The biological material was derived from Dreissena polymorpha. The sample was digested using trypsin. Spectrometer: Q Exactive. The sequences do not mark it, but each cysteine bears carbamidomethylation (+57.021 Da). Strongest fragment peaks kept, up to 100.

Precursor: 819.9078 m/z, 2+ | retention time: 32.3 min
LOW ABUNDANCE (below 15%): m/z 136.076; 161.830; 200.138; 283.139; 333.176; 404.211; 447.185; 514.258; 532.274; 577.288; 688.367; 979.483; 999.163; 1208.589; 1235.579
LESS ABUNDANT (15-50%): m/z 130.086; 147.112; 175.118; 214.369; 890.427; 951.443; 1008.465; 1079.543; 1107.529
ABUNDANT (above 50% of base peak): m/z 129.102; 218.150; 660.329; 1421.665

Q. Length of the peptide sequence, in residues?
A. Residues: 15.

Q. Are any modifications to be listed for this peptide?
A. None.

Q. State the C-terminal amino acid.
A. The residue is lysine (K).

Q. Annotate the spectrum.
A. 147.11 is y1 +K; 218.15 is y2 +A; 333.18 is y3 +D; 404.21 is y4 +A; 532.27 is y5 +Q; 688.37 is y7 +GV; 979.48 is y9 +QY; 660.33 is b6; 951.44 is b8 +QY; 1008.47 is b9 +G; 1107.53 is b10 +V; 1235.58 is b11 +Q; 1421.67 is b13 +AD; 129.10 is y1-H2O; 130.09 is y1-NH3; 200.14 is y2-H2O; 514.26 is y5-H2O; 1079.54 is a10; 136.08 is imm. Y

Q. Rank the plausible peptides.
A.
1. SRSTLDQYGVQADAK (0.99)

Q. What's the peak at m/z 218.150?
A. It is y2 at m/z 218.150: the last 2 residues (AK), charge 1+.

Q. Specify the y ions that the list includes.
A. y1, y2, y3, y4, y5, y7 and y9.